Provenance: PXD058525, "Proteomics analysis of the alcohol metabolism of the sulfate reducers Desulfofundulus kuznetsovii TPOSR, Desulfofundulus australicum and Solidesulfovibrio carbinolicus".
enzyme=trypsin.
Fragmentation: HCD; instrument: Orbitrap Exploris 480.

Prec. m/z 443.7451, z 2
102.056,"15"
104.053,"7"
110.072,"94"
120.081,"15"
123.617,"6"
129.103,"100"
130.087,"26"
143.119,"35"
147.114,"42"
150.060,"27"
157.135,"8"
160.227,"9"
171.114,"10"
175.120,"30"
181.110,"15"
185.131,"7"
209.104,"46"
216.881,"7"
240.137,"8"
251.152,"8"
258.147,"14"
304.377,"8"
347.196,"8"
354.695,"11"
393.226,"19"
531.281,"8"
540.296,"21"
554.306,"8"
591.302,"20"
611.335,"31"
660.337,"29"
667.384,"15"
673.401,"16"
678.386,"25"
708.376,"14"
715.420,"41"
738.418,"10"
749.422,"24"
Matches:
  HAALFAEK | confident
PTMs: none | Calculated monoisotopic mass: 885.4709 Da | Source protein: tRNA-dihydrouridine synthase (C3Y92_12315, A0A4P6HL89) | Position in protein: 243-250
Annotation: y1-H2O 129.103, Imm-H 110.072, b2 209.104, y1 147.114, b6 611.335, y1-NH3 130.087, y6 678.386, y7 749.422, b5 540.296, b4 393.226, Imm-F 120.081, a2 181.110, Imm-E 102.056, y2-H2O 258.147, y3 347.196, AL-CO internal 157.135, AL internal 185.131